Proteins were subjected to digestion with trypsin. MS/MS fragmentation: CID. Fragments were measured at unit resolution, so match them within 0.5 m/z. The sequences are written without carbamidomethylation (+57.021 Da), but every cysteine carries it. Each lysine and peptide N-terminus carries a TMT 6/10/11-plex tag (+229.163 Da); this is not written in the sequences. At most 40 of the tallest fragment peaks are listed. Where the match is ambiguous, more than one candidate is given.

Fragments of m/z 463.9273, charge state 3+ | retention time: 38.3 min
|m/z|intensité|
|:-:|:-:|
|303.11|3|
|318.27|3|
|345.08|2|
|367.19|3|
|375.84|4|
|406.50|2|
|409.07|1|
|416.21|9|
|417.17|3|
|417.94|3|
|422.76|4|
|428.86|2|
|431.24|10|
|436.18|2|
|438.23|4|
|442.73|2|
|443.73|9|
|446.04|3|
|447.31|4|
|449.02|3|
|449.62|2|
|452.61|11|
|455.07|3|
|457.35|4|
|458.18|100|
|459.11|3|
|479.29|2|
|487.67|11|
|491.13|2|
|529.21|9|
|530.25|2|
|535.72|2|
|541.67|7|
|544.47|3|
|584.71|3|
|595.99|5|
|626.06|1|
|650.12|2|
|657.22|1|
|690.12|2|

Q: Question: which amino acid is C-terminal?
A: Arginine, symbol R.

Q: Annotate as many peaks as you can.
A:
  303.11 y_2
  416.21 b_1
  417.17 b_1 isotope
  431.24 y_4
  458.18 parent-H2O+++
  487.67 y_8++
  529.21 b_2
  530.25 b_2 isotope

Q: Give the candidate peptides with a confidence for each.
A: WLWMLGAQR
Match confidence: 90%

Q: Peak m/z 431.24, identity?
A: The signal at m/z 431.24 is annotated y_4: the last 4 residues (GAQR), charge 1+.

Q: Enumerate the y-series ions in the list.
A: y2, y4 and y8.